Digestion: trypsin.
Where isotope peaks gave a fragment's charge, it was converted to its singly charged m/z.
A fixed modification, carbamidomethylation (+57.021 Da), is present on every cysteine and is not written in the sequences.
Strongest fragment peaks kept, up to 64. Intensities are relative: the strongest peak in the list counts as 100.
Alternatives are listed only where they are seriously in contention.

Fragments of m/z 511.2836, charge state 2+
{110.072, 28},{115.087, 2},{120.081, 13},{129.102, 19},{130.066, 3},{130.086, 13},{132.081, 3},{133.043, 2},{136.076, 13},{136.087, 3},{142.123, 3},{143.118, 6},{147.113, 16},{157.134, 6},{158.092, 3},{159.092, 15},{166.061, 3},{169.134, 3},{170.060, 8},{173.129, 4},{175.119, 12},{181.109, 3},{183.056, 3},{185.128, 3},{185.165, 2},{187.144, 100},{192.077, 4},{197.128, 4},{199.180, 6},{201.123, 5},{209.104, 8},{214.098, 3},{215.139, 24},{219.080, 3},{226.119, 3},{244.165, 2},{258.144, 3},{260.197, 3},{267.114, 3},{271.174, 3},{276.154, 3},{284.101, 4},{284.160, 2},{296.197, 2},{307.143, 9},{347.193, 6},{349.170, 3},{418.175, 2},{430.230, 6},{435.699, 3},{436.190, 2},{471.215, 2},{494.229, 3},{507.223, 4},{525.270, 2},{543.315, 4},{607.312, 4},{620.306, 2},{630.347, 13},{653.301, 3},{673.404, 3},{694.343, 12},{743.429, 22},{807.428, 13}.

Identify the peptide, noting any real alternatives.
TLLSLM[+15.9949]AEK (confidence 99%)

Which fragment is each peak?
- y1, 147.113
- y2, 276.154
- y3, 347.193
- y4, 494.229
- y5, 607.312
- y6, 694.343
- y7, 807.428
- b2, 215.139
- y1-H2O, 129.102
- y1-NH3, 130.086
- y2-H2O, 258.144
- y4-CH4SO, 430.230
- y5-CH4SO, 543.315
- y6-CH4SO, 630.347
- y7-CH4SO, 743.429
- b2-H2O, 197.128
- a2, 187.144
- internal-LS-CO, 173.129
- internal-LS, 201.123
- internal-M[+15.9949]A, 219.080

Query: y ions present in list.
y1, y2, y3, y4, y5, y6 and y7.

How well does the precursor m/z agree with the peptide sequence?
Against the calculated m/z of 511.2835, the error is +0.1 ppm.